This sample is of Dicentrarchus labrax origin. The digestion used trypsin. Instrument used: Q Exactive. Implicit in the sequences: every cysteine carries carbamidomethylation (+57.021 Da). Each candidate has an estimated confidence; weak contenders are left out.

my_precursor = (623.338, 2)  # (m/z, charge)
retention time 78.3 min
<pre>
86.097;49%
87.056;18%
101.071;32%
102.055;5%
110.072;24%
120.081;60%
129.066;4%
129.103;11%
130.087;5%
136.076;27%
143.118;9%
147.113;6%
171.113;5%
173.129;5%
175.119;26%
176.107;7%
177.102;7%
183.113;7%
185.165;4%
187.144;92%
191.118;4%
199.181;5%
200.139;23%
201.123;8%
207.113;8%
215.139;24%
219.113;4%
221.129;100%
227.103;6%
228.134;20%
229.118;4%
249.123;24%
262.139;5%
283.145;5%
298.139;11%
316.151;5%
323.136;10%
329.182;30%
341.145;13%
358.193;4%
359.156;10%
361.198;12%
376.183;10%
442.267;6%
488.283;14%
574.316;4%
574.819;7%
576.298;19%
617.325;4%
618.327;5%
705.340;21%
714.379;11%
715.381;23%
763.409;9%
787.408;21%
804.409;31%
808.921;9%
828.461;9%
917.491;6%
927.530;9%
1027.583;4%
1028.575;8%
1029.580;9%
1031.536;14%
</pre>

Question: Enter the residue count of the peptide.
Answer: Length: 11 residues.

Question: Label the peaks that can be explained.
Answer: 147.113 is y1 | 262.139 is y2 | 376.183 is y3 | 576.298 is y5 | 705.340 is y6 | 804.409 is y7 | 917.491 is y8 | 1031.536 is y9 | 215.139 is b2 | 329.182 is b3 | 442.267 is b4 | 129.103 is y1-H2O | 130.087 is y1-NH3 | 359.156 is y3-NH3 | 187.144 is a2 | 298.139 is internal-VES-H2O | 316.151 is internal-VES | 86.097 is Imm-L/I | 87.056 is Imm-N | 102.055 is Imm-E

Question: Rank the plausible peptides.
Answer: TLNIVESLNDK
Estimated probability: 99%